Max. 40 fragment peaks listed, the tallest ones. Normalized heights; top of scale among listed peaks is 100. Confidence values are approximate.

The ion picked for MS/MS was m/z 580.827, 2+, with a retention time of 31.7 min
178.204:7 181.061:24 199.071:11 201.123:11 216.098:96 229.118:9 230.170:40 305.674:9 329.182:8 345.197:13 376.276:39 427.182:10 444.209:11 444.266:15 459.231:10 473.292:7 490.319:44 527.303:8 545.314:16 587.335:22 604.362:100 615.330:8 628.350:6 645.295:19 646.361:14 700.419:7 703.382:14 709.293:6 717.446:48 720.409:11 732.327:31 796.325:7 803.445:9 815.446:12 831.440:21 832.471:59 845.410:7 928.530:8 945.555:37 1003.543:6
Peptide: SQLDINNK(+229.16), 99%
Modified residues: a TMT 6/10/11-plex tag on K8
Chemical formula: C46[13C]4H86N13[15N]O17
Share of listed intensity explained: 69%
Bond coverage: 6 of 7
Ion assignments:
b2-NH3 199.07
internal LD-CO 201.12
b2 216.10
internal LD 229.12
cleaved tag 230.17
b3 329.18
y1 376.28
b4-NH3 427.18
b4 444.21
y2-NH3 473.29
y2 490.32
y3-NH3 587.34
y3 604.36
y4-NH3 700.42
y4 717.45
y5-NH3 815.45
y5 832.47
y6-NH3 928.53
y6 945.56

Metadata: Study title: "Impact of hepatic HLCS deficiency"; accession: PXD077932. Sample from Mus musculus. The protease used was trypsin. Note that the data were acquired on Orbitrap Fusion Lumos with HCD fragmentation.